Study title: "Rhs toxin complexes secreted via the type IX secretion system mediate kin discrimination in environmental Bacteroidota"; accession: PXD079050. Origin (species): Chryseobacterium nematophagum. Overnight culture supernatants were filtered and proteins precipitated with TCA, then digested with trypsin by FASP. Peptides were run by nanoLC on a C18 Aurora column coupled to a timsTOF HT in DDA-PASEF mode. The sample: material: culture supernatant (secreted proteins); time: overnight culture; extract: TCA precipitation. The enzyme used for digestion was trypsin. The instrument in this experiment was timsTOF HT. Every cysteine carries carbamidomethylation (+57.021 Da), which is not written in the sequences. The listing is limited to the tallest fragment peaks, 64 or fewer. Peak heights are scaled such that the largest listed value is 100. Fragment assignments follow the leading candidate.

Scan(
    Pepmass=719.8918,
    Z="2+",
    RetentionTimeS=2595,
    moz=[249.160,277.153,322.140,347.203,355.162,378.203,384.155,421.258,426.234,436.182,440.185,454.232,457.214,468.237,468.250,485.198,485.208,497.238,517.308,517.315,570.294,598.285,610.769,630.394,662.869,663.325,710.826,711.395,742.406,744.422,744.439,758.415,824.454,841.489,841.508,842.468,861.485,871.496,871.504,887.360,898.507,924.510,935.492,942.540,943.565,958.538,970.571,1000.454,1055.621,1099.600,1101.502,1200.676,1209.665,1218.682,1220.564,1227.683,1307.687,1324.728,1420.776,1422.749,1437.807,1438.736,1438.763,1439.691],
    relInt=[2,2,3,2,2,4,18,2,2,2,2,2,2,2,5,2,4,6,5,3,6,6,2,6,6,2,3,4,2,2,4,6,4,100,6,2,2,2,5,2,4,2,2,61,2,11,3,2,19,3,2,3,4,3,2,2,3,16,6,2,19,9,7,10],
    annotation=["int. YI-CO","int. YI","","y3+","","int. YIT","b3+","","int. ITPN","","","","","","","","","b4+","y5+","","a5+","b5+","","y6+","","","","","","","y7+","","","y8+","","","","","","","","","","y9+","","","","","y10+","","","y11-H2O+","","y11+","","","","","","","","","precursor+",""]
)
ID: GYYITPNIGLTAR (99%)
Precursor mass error: +5.2 ppm
Intensity explained: 58%
From protein: PorT family protein (D1632_11095, A0A3M7LBI4)
Location: 153-165
Measured neutral mass: 1437.769 Da
Cleavage: one end was not made by the enzyme